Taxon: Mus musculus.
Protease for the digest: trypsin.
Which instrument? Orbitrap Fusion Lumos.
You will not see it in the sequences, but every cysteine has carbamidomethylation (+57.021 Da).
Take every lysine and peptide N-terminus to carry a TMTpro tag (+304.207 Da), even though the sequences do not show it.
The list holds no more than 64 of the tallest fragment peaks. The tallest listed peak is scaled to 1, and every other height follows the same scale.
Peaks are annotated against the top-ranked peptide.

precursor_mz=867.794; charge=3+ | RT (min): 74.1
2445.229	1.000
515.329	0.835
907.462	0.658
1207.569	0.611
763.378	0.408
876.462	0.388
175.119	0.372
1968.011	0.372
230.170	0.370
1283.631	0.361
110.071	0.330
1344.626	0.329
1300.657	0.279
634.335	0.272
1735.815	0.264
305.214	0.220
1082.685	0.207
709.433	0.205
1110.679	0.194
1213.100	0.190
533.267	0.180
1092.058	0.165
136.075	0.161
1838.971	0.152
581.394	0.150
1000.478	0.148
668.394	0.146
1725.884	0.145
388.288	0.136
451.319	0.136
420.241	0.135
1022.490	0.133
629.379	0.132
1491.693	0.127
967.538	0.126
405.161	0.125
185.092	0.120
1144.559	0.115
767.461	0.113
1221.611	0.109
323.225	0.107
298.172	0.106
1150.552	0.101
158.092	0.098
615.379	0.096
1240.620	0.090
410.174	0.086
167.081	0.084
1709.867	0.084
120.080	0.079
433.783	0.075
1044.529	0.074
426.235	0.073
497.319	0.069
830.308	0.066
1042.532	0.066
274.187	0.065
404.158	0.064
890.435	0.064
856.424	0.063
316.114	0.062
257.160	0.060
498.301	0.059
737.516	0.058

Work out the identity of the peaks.
| m/z | ion |
|---|---|
| 175.119 | y1 +R |
| 274.187 | y2 +V |
| 515.329 | y4 +QL |
| 907.462 | y7 +NYD |
| 1022.490 | y8 +D |
| 1150.552 | y9 +Q |
| 1207.569 | y10 +G |
| 1344.626 | y11 +H |
| 1491.693 | y12 +F |
| 1735.815 | y14 +PF |
| 737.516 | b1 +K |
| 433.783 | b2^2+ +E |
| 1110.679 | b4 +PF |
| 629.379 | b5^2+ +F |
| 158.092 | y1-17 |
| 257.160 | y2-17 |
| 497.319 | y4-18 |
| 498.301 | y4-17 |
| 890.435 | y7-17 |
| 1082.685 | a4 |
| 110.071 | immonium H |
| 120.080 | immonium F |
| 136.075 | immonium Y |
| 305.214 | tag ion |

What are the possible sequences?
- KEPFFHGQDNYDQLVR (confidence 99%)
Further peaks fit a co-eluting peptide: DVDELPSLQPSVGSPSRPSSSR [z=3] - y5 533.267, b3 634.335, b4 763.378, b5 876.462, y13 1300.657, y17 1725.884, y18 1838.971, y19 1968.011